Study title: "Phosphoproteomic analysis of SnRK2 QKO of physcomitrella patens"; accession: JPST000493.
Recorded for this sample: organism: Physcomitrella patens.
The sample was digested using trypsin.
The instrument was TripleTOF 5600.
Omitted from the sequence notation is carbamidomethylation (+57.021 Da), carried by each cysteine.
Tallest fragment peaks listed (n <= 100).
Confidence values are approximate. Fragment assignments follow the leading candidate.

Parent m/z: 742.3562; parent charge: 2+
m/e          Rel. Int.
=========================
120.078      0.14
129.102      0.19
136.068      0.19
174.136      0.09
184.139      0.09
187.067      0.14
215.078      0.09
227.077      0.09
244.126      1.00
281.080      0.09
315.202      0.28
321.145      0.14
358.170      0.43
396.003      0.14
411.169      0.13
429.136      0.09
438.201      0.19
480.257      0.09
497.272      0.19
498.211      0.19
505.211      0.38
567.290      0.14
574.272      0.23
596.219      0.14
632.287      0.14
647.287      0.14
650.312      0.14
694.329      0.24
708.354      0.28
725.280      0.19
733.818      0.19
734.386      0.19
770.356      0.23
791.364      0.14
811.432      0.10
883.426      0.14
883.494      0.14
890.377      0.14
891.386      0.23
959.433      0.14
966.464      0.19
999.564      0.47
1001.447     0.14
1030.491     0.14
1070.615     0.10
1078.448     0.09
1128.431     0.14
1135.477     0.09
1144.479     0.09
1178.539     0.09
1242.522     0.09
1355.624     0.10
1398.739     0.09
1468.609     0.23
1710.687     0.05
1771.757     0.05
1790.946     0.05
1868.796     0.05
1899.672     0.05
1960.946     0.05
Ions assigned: y2 +QP = 244.126, y7 = 647.287, y9 +ED = 891.386, y12 +FGF = 1242.522, y13 +I = 1355.624, y11-NH3 = 1078.448, imm(F) = 120.078
Assignment: KIFGFEDSSAASQP - 0.65